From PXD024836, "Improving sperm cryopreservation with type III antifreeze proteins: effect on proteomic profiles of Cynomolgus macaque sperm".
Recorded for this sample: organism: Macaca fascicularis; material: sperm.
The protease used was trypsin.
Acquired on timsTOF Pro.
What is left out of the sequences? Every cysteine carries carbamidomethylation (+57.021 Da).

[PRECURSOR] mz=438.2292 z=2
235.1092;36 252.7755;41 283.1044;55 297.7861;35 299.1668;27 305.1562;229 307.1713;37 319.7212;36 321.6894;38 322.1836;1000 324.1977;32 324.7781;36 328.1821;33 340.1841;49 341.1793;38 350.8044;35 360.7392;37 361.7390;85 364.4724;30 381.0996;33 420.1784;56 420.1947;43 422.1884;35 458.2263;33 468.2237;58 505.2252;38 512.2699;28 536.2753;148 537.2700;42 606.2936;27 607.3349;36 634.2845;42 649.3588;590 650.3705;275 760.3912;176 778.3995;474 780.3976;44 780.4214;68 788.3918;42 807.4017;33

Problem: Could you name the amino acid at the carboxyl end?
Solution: Arginine [R].

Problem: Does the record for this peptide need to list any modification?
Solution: The answer is no.

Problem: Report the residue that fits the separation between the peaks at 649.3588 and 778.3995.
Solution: The distance between the peaks is 129.0407, which fits the residue mass of glutamate (E), 129.0426.

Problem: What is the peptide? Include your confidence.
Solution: PELVDFR (confidence 98%)

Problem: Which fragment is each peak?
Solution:
305.1562: y_2-NH3
322.1836: y_2
328.1821: int(LVD)
340.1841: b_3
420.1784: y_3-NH3
536.2753: y_4
649.3588: y_5
760.3912: y_6-H2O
778.3995: y_6

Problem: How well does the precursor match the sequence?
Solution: Calculated m/z: 438.2347; error: -12.6 ppm.

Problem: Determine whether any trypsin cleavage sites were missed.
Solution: No missed cleavages.

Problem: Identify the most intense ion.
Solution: m/z 322.1836 is due to y_2, that is, the last 2 residues (FR), charge 1+.